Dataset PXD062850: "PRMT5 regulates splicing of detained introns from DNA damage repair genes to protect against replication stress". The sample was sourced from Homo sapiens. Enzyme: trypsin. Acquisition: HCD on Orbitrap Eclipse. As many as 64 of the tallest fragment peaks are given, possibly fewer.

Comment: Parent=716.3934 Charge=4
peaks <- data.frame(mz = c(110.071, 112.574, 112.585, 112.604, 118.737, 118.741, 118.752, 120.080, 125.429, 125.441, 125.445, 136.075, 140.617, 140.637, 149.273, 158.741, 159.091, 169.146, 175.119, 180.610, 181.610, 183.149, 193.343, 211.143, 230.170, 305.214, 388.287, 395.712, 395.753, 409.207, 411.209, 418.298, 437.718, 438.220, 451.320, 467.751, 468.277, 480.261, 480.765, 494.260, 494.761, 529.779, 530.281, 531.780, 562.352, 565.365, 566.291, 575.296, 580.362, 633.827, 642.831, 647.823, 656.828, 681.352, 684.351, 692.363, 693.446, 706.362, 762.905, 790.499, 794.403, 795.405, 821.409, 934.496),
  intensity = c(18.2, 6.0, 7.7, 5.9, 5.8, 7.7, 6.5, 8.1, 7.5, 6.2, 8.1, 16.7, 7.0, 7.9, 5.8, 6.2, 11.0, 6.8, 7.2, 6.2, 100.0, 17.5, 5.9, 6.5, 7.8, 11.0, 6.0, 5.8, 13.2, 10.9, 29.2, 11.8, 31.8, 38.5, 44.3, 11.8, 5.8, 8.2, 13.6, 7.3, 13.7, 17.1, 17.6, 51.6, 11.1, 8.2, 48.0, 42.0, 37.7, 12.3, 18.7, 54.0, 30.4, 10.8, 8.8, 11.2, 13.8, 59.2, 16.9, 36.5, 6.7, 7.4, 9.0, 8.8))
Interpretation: (tmtpro)-YTDHLQSYVIYSLGQPLEK(tmtpro)
Estimated probability: 99%
Not ruled out: nothing close
Chemical formula: C120[13C]14H206N26[15N]4O38 | Intensity explained: 55% | Bond coverage: 13 of 18 | Protein match: Exocyst complex component 1 (EXOC1, Q9NV70) | Position in protein: 759-777 | Measured neutral mass: 2861.544 Da | Residues whose order the peaks leave open: T2-D3, Y11-Q15
Assignments:
* 451.320 = y1
* 580.362 = y2
* 693.446 = y3
* 790.499 = y4
* 395.753 = y4(2+)
* 468.277 = b1
* 684.351 = b3
* 821.409 = b4
* 411.209 = b4(2+)
* 934.496 = b5
* 467.751 = b5(2+)
* 531.780 = b6(2+)
* 575.296 = b7(2+)
* 656.828 = b8(2+)
* 706.362 = b9(2+)
* 762.905 = b10(2+)
* 562.352 = y2-18
* 566.291 = b7-18(2+)
* 647.823 = b8-18(2+)
* 183.149 = int. PL-28
* 211.143 = int. PL
* 110.071 = imm H
* 136.075 = imm Y
* 305.214 = intact tag